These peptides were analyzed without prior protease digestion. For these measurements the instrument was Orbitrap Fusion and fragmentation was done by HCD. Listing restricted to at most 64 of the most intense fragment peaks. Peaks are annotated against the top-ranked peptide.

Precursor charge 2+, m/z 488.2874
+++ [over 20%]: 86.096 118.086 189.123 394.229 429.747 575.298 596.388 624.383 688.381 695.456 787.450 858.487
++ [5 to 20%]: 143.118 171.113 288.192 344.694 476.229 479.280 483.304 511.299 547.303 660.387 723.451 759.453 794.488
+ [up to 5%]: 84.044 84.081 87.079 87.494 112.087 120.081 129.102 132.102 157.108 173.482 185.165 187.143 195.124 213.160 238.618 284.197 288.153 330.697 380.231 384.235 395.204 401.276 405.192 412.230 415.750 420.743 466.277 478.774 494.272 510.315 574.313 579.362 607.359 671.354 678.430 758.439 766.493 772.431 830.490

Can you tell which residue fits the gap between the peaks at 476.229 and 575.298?
The step is 99.069; valine (V) has residue mass 99.068 and matches it.

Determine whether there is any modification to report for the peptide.
Yes. To report: oxidation on M2.

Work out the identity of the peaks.
118.086 = y1 | 189.123 = y2 | 288.192 = y3 | 401.276 = y4 | 405.192 = b3 | 476.229 = b4 | 238.618 = b4(2+) | 575.298 = b5 | 288.153 = b5(2+) | 688.381 = b6 | 344.694 = b6(2+) | 787.450 = b7 | 394.229 = b7(2+) | 858.487 = b8 | 429.747 = b8(2+) | 171.113 = y2-H2O | 412.230 = b4-CH4SO | 511.299 = b5-CH4SO | 624.383 = b6-CH4SO | 671.354 = b6-NH3 | 723.451 = b7-CH4SO | 794.488 = b8-CH4SO | 420.743 = b8-H2O(2+) | 547.303 = a5 | 660.387 = a6 | 759.453 = a7 | 830.490 = a8 | 479.280 = precursor-H2O(2+) | 185.165 = int VL-CO | 213.160 = int VL | 284.197 = int AVL | 86.096 = immonium L/I | 112.087 = immonium R-NH3

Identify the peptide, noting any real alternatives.
RM(ox)TAVLVAV (confident)

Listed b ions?
b3, b4, b5, b6, b7 and b8.

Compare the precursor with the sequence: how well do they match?
The calculated value is m/z 488.2864, and the resulting error is +2.0 ppm.

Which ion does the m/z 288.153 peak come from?
The peak at m/z 288.153 comes from b5(2+), that is, the first 5 residues (RMTAV), charge 2+.